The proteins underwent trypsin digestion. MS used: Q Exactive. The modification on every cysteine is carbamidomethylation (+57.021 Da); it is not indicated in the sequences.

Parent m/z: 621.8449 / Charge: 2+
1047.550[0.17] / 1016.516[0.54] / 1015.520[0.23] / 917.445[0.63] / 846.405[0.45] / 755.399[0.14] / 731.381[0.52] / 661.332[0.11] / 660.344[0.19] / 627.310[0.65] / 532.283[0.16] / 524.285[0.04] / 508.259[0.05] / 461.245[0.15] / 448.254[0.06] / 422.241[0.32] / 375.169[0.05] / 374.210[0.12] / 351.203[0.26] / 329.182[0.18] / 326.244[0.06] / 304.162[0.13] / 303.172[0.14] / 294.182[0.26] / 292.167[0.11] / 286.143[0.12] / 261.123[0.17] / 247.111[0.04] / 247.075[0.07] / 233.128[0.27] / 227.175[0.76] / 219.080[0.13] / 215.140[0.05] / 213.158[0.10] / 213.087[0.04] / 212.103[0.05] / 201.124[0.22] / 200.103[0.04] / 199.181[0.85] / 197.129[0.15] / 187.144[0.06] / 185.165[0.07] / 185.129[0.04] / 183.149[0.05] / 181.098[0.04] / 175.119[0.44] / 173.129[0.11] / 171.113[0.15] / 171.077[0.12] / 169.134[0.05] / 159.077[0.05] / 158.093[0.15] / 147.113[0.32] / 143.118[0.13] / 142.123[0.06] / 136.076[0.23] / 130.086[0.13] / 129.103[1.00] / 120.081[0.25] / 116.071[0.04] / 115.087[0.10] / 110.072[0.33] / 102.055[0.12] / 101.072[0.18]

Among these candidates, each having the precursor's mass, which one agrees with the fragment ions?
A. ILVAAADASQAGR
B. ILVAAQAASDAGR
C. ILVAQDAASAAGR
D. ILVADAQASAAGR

Answer: D

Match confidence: secure, 99%
Fragment annotation:
175.119  y1
303.172  y3
374.210  y4
461.245  y5
532.283  y6
660.344  y7
731.381  y8
846.405  y9
917.445  y10
1016.516  y11
227.175  b2
326.244  b3
158.093  y1-NH3
199.181  a2
200.103  internal AAG
101.072  imm Q